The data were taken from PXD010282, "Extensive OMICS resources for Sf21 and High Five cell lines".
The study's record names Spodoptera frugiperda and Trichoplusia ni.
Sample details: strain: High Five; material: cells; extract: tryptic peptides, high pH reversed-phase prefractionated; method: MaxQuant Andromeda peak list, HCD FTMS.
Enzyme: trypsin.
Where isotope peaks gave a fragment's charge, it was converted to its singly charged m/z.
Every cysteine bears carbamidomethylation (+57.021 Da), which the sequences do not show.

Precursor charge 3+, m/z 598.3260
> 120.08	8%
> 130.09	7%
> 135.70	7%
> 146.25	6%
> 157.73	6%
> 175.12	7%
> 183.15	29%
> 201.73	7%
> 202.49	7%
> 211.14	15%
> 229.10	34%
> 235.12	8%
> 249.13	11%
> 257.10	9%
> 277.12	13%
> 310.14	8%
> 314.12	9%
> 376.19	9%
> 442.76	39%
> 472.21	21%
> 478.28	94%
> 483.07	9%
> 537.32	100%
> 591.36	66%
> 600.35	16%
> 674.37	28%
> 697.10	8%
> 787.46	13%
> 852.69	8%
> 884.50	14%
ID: FEVIYPPDAAVLGFVR (good)
Chemical formula: C87H129N19O22
Matched intensity: 35%
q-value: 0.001
From protein: DNA repair protein complementing XP-C cells homolog (LOC113508369, A0A7E5X1V4)
Order taken from the database: F1-E2, I4-V11, G13-V15
Annotated peaks: imm(F) (120.08) | y1 (175.12) | a2 (249.13) | b2 (277.12) | int PPD (310.14) | b3 (376.19) | y4 (478.28) | y5 (591.36)